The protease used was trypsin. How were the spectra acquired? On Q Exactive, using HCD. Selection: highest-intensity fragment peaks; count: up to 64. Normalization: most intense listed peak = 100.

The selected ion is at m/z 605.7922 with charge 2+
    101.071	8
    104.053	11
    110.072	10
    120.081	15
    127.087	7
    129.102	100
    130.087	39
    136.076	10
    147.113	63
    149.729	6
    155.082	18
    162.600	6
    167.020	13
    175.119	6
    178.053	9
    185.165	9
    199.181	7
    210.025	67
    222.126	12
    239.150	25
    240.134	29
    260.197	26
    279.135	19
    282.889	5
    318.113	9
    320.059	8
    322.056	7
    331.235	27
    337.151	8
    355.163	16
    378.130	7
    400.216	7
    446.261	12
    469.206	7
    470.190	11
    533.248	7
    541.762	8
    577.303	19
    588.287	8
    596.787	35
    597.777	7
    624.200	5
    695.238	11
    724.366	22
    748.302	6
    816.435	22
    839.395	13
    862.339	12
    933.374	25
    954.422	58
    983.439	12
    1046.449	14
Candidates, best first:
1. QKDDFMN[+0.9840]AIK (99%)
Mods: deamidation on N7
Elemental formula: C52H83N13O18S
Calculated mass: 1209.5700 Da
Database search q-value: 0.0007
Precursor neutral mass: 1209.570 Da
Labelled peaks: 147.113 y1 | 260.197 y2 | 331.235 y3 | 446.261 y4 | 577.303 y5 | 724.366 y6 | 839.395 y7 | 954.422 y8 | 541.762 y9²⁺ | 129.102 y1-H2O | 130.087 y1-NH3 | 533.248 y9-NH3²⁺ | 239.150 b2-H2O | 240.134 b2-NH3 | 355.163 b3-NH3 | 469.206 b4-H2O | 470.190 b4-NH3 | 748.302 b6-NH3 | 862.339 b7-H2O | 933.374 b8-H2O | 1046.449 b9-H2O | 101.071 a1 | 596.787 prec-H2O²⁺ | 318.113 internal-MN[+0.9840]A | 378.130 internal-DDF | 104.053 immonium M | 120.081 immonium F